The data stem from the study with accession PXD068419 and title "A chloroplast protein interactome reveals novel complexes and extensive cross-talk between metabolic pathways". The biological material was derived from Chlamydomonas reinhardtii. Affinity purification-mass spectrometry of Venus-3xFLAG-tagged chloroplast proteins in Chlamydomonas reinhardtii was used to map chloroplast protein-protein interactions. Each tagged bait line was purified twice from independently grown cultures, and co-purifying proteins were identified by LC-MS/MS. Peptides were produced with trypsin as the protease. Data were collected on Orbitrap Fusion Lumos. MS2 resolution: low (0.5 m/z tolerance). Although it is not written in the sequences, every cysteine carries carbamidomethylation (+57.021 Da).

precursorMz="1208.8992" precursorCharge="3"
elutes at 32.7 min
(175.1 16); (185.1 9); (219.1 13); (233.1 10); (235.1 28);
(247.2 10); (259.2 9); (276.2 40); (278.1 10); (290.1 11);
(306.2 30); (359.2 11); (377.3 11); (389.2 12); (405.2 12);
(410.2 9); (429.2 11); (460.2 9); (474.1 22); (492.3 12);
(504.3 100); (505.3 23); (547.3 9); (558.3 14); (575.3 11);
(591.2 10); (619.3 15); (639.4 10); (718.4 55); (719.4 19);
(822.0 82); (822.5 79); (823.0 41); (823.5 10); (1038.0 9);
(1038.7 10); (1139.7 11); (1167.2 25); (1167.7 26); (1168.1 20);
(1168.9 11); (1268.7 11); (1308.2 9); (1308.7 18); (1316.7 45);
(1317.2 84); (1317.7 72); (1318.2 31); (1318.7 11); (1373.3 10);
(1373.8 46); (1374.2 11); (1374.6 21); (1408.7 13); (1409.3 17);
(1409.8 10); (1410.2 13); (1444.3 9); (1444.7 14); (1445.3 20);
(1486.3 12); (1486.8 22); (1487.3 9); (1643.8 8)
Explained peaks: {"y1": 175.1, "y2": 276.2, "y3": 405.2, "y4": 504.3, "y5": 619.3, "y6": 718.4, "y14²⁺": 822.0, "y18²⁺": 1038.0, "y20²⁺": 1167.2, "y23²⁺": 1316.7, "y24²⁺": 1373.3, "y25²⁺": 1408.7, "y26²⁺": 1444.3, "b2": 235.1, "b3": 306.2, "b4": 377.3, "b5": 492.3, "b6": 591.2, "y2-NH3": 259.2, "b4-H2O": 359.2, "b5-H2O": 474.1, "b27-H2O²⁺": 1445.3, "a3": 278.1, "y4 13C": 505.3, "y6 13C": 719.4}
Match: SM[Oxidation]AADVM[Oxidation]AALPSDEEVFADLRNANLQDVDVETR
P(correct): 0.99
Next best: none
PTMs: oxidation on M2 and oxidation on M7
Formula: C150H242N42O58S2
Calculated monoisotopic mass: 3623.6720 Da
Precursor mass error: +1.1 ppm
Backbone bonds with an ion: 18 of 32
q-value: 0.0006
From protein: Uncharacterized protein (CHLRE_16g659950v5, A8J8M5)
Residues: 229-261
Measured neutral mass: 3623.676 Da